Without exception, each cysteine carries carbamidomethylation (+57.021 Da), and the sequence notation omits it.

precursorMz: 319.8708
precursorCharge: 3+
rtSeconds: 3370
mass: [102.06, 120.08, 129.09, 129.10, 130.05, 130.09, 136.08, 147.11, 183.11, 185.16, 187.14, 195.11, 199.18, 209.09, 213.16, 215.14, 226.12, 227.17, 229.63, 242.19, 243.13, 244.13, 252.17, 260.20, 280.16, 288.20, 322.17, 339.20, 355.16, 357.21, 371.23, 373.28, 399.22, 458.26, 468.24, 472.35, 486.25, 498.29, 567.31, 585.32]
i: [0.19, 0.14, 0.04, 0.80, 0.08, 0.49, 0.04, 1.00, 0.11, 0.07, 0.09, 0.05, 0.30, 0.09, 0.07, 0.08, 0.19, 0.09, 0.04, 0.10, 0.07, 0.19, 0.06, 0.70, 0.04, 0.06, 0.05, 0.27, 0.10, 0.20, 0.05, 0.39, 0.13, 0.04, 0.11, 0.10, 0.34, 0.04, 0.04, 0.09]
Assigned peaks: 147.11: y(1) +K | 260.20: y(2) +L | 373.28: y(3) +L | 187.14: y(3)^2+ | 472.35: y(4) +V | 244.13: b(2) +DK | 357.21: b(3) +L | 486.25: b(4) +E | 585.32: b(5) +V | 129.10: y(1)-H2O | 130.09: y(1)-NH3 | 242.19: y(2)-H2O | 226.12: b(2)-H2O | 339.20: b(3)-H2O | 468.24: b(4)-H2O | 567.31: b(5)-H2O | 458.26: a(4) | 185.16: VL-CO internal | 199.18: LL-CO internal | 213.16: VL internal | 215.14: LE-CO internal | 227.17: LL internal | 243.13: LE internal | 371.23: KLE internal | 102.06: imm(E)
Proposed peptide: DKLEVLLK, confident, 99%
PTMs: none; Precursor mass error: -0.1 ppm; Intensity explained: 85%; Bonds covered: 6 of 7; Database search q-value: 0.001; Observed mass: 956.591 Da

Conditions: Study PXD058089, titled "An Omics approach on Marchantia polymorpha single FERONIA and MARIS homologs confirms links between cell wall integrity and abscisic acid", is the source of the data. The biological material was derived from Marchantia polymorpha. Recorded for this sample: run type: fraction series; material: thallus with rhizoids; pooled conditions: Tak-1, Tak-2, Mpfer-1, Mpmri-1; extract: strong cation exchange fractionation; fraction: SCX fraction 8. Protease used: trypsin. Fragment spectra were generated by HCD and measured on Q Exactive Plus.